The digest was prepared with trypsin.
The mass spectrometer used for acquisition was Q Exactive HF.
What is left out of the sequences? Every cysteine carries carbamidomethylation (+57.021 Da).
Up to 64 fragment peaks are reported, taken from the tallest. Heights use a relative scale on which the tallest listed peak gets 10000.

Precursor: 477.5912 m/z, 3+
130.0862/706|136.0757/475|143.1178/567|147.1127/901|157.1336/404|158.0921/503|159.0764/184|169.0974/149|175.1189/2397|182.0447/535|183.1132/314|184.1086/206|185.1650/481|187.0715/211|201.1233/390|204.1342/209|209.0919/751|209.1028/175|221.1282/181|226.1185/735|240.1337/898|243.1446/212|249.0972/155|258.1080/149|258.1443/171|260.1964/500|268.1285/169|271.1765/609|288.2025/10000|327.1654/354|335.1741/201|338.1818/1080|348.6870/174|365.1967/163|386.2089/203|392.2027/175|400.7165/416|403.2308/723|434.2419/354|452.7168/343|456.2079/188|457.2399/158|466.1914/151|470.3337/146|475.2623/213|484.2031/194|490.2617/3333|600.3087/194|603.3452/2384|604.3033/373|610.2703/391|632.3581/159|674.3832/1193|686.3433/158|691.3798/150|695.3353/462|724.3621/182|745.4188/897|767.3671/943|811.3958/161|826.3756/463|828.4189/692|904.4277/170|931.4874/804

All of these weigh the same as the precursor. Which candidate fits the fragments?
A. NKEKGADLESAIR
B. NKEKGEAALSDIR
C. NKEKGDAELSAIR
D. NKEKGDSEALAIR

Chosen: B (NKEKGEAALSDIR). Totals of matched b and y ions: 4 for A, 11 for B, 4 for C and 4 for D.

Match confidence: secure
Ions assigned: y1-NH3 = 158.0921; internal GE-CO = 159.0764; y1 = 175.1189; internal LS-H2O = 183.1132; internal GE = 187.0715; internal LS = 201.1233; b2-NH3 = 226.1185; internal KE-H2O = 240.1337; b2 = 243.1446; internal GEA = 258.1080; internal KE = 258.1443; y2-NH3 = 271.1765; y2 = 288.2025; y3 = 403.2308; y9-H2O++ = 457.2399; y4 = 490.2617; y5 = 603.3452; y6 = 674.3832; b6 = 686.3433; y7 = 745.4188; b8-NH3 = 811.3958; b8 = 828.4189; y9 = 931.4874